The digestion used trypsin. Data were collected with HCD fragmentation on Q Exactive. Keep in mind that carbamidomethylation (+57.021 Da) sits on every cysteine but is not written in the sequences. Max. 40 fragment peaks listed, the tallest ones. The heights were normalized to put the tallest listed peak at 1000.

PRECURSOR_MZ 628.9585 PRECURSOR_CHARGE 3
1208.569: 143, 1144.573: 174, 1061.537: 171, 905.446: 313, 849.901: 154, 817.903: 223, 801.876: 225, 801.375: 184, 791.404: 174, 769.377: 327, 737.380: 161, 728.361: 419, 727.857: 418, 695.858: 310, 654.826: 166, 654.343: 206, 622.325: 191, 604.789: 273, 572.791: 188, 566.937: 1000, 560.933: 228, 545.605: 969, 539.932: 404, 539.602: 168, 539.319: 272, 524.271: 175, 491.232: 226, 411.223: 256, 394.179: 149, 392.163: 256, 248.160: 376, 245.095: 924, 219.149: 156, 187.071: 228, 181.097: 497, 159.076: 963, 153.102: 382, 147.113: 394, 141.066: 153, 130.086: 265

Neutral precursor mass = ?
1883.854 Da, which is the difference m/z − 1.00728 multiplied by 3.

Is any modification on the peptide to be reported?
Yes, namely oxidation on M4 and oxidation on M7.

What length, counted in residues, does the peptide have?
The peptide is 16 residues long.

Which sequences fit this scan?
DAPM(ox)FVM(ox)GVNHDKYTK, 99%

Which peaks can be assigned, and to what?
147.113 [y1], 248.160 [y2], 411.223 [y3], 539.319 [y4], 654.343 [y5], 791.404 [y6], 905.446 [y7], 1061.537 [y9], 1208.569 [y10], 604.789 [y10++], 727.857 [y12++], 801.375 [y13++], 849.901 [y14++], 566.937 [y14+++], 187.071 [b2], 130.086 [y1-NH3], 1144.573 [y10-CH4SO], 572.791 [y10-CH4SO++], 695.858 [y12-CH4SO++], 769.377 [y13-CH4SO++], 817.903 [y14-CH4SO++], 159.076 [a2], 392.163 [internal PM(ox)F], 394.179 [internal M(ox)FV], 491.232 [internal PM(ox)FV], 728.361 [y12++ isotope], 801.876 [y13++ isotope]